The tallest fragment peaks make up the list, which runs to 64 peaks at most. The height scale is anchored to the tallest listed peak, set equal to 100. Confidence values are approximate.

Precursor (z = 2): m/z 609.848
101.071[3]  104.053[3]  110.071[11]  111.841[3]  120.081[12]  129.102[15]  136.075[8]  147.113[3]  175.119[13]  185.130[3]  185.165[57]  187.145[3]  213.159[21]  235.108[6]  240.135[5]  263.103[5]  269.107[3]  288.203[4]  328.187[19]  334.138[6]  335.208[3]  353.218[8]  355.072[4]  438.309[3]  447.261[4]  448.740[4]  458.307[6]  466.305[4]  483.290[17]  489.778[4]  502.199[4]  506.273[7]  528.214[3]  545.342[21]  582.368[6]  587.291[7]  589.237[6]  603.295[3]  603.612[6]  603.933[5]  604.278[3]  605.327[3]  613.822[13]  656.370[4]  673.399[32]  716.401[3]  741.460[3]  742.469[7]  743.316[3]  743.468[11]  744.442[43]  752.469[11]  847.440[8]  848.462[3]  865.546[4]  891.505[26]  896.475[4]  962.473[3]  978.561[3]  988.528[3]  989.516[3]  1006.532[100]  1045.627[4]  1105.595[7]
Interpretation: LVDFAQSAVLR - 99%
Formula: C55H91N15O16; Monoisotopic mass: 1217.6768 Da; Intensity explained: 62%; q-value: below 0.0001; Species: Akkermansia muciniphila; Neutral mass: 1217.681 Da
Fragment matches: 175.119 -> y1; 288.203 -> y2; 458.307 -> y4; 545.342 -> y5; 673.399 -> y6; 744.442 -> y7; 891.505 -> y8; 1006.532 -> y9; 1105.595 -> y10; 213.159 -> b2; 328.187 -> b3; 656.370 -> y6-17; 988.528 -> y9-18; 989.516 -> y9-17; 185.165 -> a2; 235.108 -> int DF-28; 263.103 -> int DF; 334.138 -> int DFA; 101.071 -> immonium Q; 120.081 -> immonium F

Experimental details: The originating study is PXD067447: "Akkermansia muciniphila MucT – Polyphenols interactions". Sample: Akkermansia muciniphila ATCC BAA-835. Sample details: strain: MucT (ATCC BAA-835); material: cells; medium: basal medium; treatment: vehicle control; time: 12 h. The digestion used trypsin. The measurements used Orbitrap Exploris 480 as the mass spectrometer and HCD for fragmentation.